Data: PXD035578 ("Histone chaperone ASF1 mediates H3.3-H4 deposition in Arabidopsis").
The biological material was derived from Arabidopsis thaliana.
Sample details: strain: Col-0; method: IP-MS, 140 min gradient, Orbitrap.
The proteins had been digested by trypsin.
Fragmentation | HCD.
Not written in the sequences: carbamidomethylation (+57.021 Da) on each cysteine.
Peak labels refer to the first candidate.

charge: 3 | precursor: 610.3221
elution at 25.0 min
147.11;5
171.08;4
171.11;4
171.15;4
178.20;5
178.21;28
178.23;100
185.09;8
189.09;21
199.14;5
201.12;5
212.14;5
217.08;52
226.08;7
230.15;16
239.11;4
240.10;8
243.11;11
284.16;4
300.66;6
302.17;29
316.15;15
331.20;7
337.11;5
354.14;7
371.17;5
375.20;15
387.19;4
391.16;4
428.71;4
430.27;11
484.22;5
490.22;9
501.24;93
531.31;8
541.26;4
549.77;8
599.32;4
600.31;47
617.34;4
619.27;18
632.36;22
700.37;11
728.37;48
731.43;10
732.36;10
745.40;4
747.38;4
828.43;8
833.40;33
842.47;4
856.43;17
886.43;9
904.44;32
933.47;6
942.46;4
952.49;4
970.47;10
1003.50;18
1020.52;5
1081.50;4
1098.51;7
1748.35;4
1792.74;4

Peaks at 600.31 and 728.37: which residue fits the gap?
The spacing of 128.06 matches glutamine (Q), whose residue mass is 128.06.

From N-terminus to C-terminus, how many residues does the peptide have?
It contains 17 residues.

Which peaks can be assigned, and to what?
y3 +PSV: 302.17
y4 +K: 430.27
y5 +T: 531.31
y6 +T: 632.36
y7 +V: 731.43
b5: 501.24
b6 +V: 600.31
b6^2: 300.66
b7 +Q: 728.37
b8 +Q: 856.43
b8^2: 428.71
b9 +N: 970.47
b10^2 +Q: 549.77
y3-H2O: 284.16
y8-NH3: 842.47
b5-NH3: 484.22
b10-NH3: 1081.50
b10-NH3^2: 541.26
a7: 700.37
a8: 828.43
int TTK: 331.20
int QQN: 371.17

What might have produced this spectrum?
RAASDVQQNQVTTKPSV
Confidence: 99%